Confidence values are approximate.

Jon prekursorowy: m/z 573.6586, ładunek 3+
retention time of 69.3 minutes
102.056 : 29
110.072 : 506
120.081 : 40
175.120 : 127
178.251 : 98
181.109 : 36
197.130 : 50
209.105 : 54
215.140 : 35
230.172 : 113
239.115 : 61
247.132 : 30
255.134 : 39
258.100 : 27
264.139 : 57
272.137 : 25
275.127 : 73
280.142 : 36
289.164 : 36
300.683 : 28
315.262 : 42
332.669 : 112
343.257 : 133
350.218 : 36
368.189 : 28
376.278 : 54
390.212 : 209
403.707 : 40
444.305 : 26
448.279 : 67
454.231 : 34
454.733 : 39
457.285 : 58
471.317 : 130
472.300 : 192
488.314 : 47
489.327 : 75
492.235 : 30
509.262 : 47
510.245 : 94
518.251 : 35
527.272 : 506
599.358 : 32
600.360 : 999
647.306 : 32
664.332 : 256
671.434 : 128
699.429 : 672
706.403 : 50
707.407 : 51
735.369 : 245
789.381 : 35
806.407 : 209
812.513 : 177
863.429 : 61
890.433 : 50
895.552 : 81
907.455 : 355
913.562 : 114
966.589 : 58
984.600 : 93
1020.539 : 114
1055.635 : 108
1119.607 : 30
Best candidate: [TMT6plex]-LQ[Deamidated]QVITAAHHTNR (55%) or [TMT6plex]-LQQ[Deamidated]VITAAHHTNR (40%)
The fragments leave the site open.
From protein: Ribonuclease J (rnj, B8FQY7) | Residues: 236-248 | Neutral mass: 1717.954 Da
What each peak is under the best match: 110.072 immonium H, 175.120 y1, 181.109 internal AH-CO, 197.130 internal IT-H2O, 209.105 internal AH, 215.140 internal IT, 230.172 tag ion, 239.115 internal HT, 247.132 internal HH-CO, 255.134 y4-H2O^2, 264.139 y4^2, 272.137 y2-NH3, 275.127 internal HH, 280.142 internal AAH, 289.164 y2, 315.262 a1, 332.669 y5^2, 343.257 b1, 368.189 y6^2, 390.212 y3, 403.707 y7^2, 444.305 a2, 454.231 y8^2, 454.733 y8^2+i, 472.300 b2, 509.262 y4-H2O, 510.245 y4-NH3, 527.272 y4, 600.360 b3, 647.306 y5-NH3, 664.332 y5, 671.434 a4, 699.429 b4, 735.369 y6, 789.381 y7-NH3, 806.407 y7, 812.513 b5, 890.433 y8-NH3, 895.552 b6-H2O, 907.455 y8, 913.562 b6, 966.589 b7-H2O, 984.600 b7, 1020.539 y9, 1055.635 b8, 1119.607 y10

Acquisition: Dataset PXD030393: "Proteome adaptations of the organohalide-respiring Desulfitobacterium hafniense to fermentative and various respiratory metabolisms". Derived from Desulfitobacterium hafniense DCB-2. Conditions of this sample: strain: DCB-2; material: cells; extract: OFF-Gel peptide fraction; fraction: 10. The protease here was trypsin. These are HCD spectra acquired on Orbitrap Fusion Lumos.